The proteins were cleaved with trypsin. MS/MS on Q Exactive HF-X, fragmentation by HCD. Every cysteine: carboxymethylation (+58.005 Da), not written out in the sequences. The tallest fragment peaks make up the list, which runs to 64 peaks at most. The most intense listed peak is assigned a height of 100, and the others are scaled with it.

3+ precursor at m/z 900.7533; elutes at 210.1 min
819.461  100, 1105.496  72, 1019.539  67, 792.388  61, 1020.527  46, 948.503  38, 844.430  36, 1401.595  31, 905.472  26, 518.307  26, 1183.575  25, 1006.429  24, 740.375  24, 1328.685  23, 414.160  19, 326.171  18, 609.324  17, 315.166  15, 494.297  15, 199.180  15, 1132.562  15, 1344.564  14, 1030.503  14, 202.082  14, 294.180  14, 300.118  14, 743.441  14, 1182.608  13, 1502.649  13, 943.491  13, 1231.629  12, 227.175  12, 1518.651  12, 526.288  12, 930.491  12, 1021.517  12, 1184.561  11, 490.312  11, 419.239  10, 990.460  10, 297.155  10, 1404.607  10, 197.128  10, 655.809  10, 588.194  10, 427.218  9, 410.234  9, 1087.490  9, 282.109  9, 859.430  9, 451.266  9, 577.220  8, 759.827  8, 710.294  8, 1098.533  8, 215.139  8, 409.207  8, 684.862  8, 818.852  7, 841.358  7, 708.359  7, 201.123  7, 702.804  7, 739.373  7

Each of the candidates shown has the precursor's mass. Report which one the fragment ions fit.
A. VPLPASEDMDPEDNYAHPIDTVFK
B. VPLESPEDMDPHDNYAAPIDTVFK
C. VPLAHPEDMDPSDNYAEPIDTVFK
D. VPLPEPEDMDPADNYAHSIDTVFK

Option: C; peptide: VPLAHPEDMDPSDNYAEPIDTVFK. Matched b and y ions stand at 6 for A, 7 for B, 18 for C and 4 for D.

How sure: 0.99
Interpreted peaks: y2 (294.18), y4 (494.30), y5 (609.32), y7 (819.46), y7++ (410.23), y8 (948.50), y9 (1019.54), y10 (1182.61), b2 (197.13), b5 (518.31), b8 (859.43), b9 (990.46), b10 (1105.50), b13 (1404.61), b13++ (702.80), b14 (1518.65), b14++ (759.83), b15++ (841.36), y8-H2O (930.49), b10-H2O (1087.49), a5 (490.31), int(TV) (201.12), int(DPS-H2O) (282.11), int(DPS) (300.12), int(PID) (326.17), int(PSDN) (414.16), int(PLAH) (419.24), int(PIDT) (427.22), int(PIDTV) (526.29), int(PSDNY) (577.22), int(PEDMD) (588.19)